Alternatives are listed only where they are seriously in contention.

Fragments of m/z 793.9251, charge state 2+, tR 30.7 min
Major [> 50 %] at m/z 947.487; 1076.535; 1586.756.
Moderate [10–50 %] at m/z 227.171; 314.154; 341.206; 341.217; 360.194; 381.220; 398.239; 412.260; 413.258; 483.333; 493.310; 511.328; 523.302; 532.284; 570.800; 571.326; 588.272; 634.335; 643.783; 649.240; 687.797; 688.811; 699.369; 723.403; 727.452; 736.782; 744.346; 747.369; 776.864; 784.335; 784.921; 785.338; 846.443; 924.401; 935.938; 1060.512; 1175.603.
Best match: ILNAVETVNTATGQR, 99%
Molecular formula: C66H115N21O24; Matched intensity: 51%; Protein match: ATP synthase subunit beta (atpD, Q9A2V9); Organism: Caulobacter vibrioides; Measured neutral mass: 1585.836 Da; Cleavage: one end was not made by the enzyme
Peak labels: b2 227.17; b3 341.22; y3 360.19; internal LNAV 398.24; b4 412.26; b5-H2O 493.31; b5 511.33; y5 532.28; b7-H2O 723.40; y7 747.37; precursor-H2O²⁺ 784.92; y8 846.44; y9 947.49; y10 1076.54; y11 1175.60

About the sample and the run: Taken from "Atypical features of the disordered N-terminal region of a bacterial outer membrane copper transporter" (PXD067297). Species: Caulobacter vibrioides NA1000. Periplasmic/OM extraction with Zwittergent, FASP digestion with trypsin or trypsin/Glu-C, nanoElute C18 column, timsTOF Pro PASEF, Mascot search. Experimental condition: strain: NA1000; medium: PYE. Proteolysis was carried out with trypsin. Acquisition instrument: timsTOF Pro.